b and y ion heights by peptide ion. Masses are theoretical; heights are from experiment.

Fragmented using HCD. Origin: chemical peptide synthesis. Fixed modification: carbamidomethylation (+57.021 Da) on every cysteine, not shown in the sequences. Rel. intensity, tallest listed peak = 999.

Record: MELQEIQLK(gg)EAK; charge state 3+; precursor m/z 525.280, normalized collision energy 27
147.113 [559] [y1]
218.150 [250] [y2]
261.090 [669] [b2]
347.193 [140] [y3]
351.711 [110] [y5²⁺]
374.174 [80] [b3]
415.740 [130] [y6²⁺]
472.282 [100] [y7²⁺]
502.233 [190] [b4]
589.330 [689] [y4]
600.833 [190] [y9²⁺]
631.276 [799] [b5]
657.375 [809] [y10²⁺]
702.414 [959] [y5]
714.364 [200] [b11²⁺]
721.896 [330] [y11²⁺]
744.360 [270] [b6]
830.473 [999] [y6]
872.418 [190] [b7]
943.557 [240] [y7]
1072.600 [430] [y8]
1200.658 [90] [y9]

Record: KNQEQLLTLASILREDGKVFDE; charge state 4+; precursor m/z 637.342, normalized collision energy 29
148.060 [90] [y1]
263.087 [40] [y2]
314.656 [150] [b5²⁺]
371.204 [140] [b3]
410.156 [80] [y3]
427.740 [50] [b7²⁺]
478.264 [190] [b8²⁺]
500.246 [50] [b4]
509.224 [30] [y4]
531.282 [20] [y14³⁺]
534.806 [20] [b9²⁺]
547.759 [20] [y9²⁺]
564.965 [20] [y15³⁺]
570.325 [30] [b10²⁺]
604.301 [100] [y10²⁺]
613.841 [10] [b11²⁺]
628.305 [350] [b5]
637.350 [150] [b17³⁺]
660.843 [90] [y11²⁺]
694.341 [50] [y6]
704.359 [579] [y12²⁺]
739.878 [999] [y13²⁺]
741.389 [549] [b6]
796.420 [460] [y14²⁺]
800.436 [20] [b21³⁺]
846.944 [909] [y15²⁺]
854.473 [140] [b7]
903.486 [150] [y16²⁺]
955.521 [90] [b8]
960.028 [20] [y17²⁺]

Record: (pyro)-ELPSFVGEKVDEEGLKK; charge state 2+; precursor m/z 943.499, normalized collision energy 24
147.113 [290] [y1]
275.208 [300] [y2]
322.176 [60] [b3]
388.292 [50] [y3]
409.208 [120] [b4]
445.313 [260] [y4]
556.277 [250] [b5]
574.356 [90] [y5]
616.330 [70] [y11²⁺]
655.345 [280] [b6]
665.864 [120] [y12²⁺]
703.398 [380] [y6]
712.366 [90] [b7]
739.398 [140] [y13²⁺]
818.425 [200] [y7]
831.441 [999] [y15²⁺]
917.494 [280] [y8]
1045.589 [280] [y9]
1068.572 [140] [b10]
1174.631 [70] [y10]
1183.599 [290] [b11]
1231.653 [789] [y11]
1330.721 [160] [y12]
1441.685 [100] [b13]
1498.706 [90] [b14]
1611.790 [170] [b15]
1739.885 [80] [b16]

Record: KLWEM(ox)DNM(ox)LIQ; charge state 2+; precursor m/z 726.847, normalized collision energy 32
147.076 [839] [y1]
242.186 [50] [b2]
260.160 [300] [y2]
428.266 [80] [b3]
467.210 [130] [b7²⁺]
540.728 [999] [b8²⁺]
557.308 [60] [b4]
597.270 [20] [b9²⁺]
704.344 [30] [b5]
819.371 [60] [b6]
933.413 [320] [b7]
1080.449 [529] [b8]
1193.533 [480] [b9]
1306.617 [140] [b10]

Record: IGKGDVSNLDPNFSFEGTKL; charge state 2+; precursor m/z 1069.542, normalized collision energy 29
260.197 [250] [y2]
299.208 [70] [b3]
356.229 [80] [b4]
361.245 [50] [y3]
418.266 [230] [y4]
471.256 [240] [b5]
547.309 [120] [y5]
570.325 [270] [b6]
657.357 [90] [b7]
694.377 [140] [y6]
771.400 [120] [b8]
781.409 [210] [y7]
884.484 [170] [b9]
928.477 [70] [y8]
984.489 [70] [y18²⁺]
999.511 [679] [b10]
1003.995 [30] [b19²⁺]
1013.000 [90] [y19²⁺]
1042.520 [40] [y9]
1139.573 [999] [y10]
1210.606 [40] [b12]
1254.600 [230] [y11]
1357.675 [50] [b13]
1367.684 [80] [y12]
1444.707 [30] [b14]
1481.727 [70] [y13]
1568.759 [160] [y14]
1591.775 [30] [b15]
1667.828 [40] [y15]
1720.818 [30] [b16]
1839.876 [40] [y17]

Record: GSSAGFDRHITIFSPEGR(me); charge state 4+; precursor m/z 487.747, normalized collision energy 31
145.061 [100] [b2]
189.135 [100] [y1]
232.093 [10] [b3]
236.629 [649] [y4²⁺]
246.156 [370] [y2]
280.145 [50] [y5²⁺]
375.199 [480] [y3]
472.251 [999] [y4]
514.749 [130] [b10²⁺]
517.287 [20] [y9²⁺]
549.286 [10] [y14³⁺]
559.283 [230] [y5]
565.273 [509] [b11²⁺]
585.817 [40] [y10²⁺]
601.976 [40] [y16³⁺]
621.815 [260] [b12²⁺]
695.349 [120] [b13²⁺]
706.352 [120] [y6]
738.865 [60] [b14²⁺]
819.436 [40] [y7]
823.426 [60] [y14²⁺]
915.407 [90] [b9]
920.484 [40] [y8]
1028.491 [30] [b10]
1129.538 [20] [b11]

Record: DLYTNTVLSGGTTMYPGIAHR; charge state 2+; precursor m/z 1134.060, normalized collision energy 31
175.119 [179] [y1]
229.118 [134] [b2]
312.178 [119] [y2]
383.215 [209] [y3]
392.182 [164] [b3]
493.229 [119] [b4]
496.299 [15] [y4]
553.320 [60] [y5]
607.272 [15] [b5]
650.373 [924] [y6]
708.320 [179] [b6]
807.388 [89] [b7]
813.437 [283] [y7]
920.472 [30] [b8]
938.473 [45] [y18²⁺]
944.477 [134] [y8]
1045.525 [164] [y9]
1146.572 [104] [y10]
1203.594 [224] [y11]
1260.615 [552] [y12]
1347.647 [999] [y13]
1460.731 [969] [y14]
1559.800 [224] [y15]
1660.848 [119] [y16]
1774.891 [75] [y17]
1875.938 [30] [y18]

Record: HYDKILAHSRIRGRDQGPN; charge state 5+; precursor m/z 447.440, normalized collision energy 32
133.061 [60] [y1]
230.114 [50] [y2]
272.629 [20] [b4²⁺]
301.130 [340] [b2]
329.171 [110] [b5²⁺]
385.713 [20] [b6²⁺]
415.194 [40] [y4]
416.156 [180] [b3]
419.225 [20] [y11³⁺]
421.232 [20] [b7²⁺]
464.912 [50] [y12³⁺]
488.591 [270] [y13³⁺]
526.285 [999] [y14³⁺]
544.251 [190] [b4]
563.980 [190] [y15³⁺]
606.678 [30] [y16³⁺]
606.999 [30] [b15³⁺]
628.334 [30] [y11²⁺]
645.021 [30] [y17³⁺]
657.336 [40] [b5]

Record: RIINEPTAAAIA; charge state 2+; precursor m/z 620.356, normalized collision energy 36
203.139 [190] [y2]
270.192 [20] [b2]
362.211 [50] [b6²⁺]
383.277 [50] [b3]
412.735 [140] [b7²⁺]
448.253 [100] [b8²⁺]
483.772 [80] [b9²⁺]
497.319 [70] [b4]
626.362 [490] [b5]
723.415 [10] [b6]
824.462 [210] [b7]
895.500 [420] [b8]
966.537 [400] [b9]
1037.574 [999] [b10]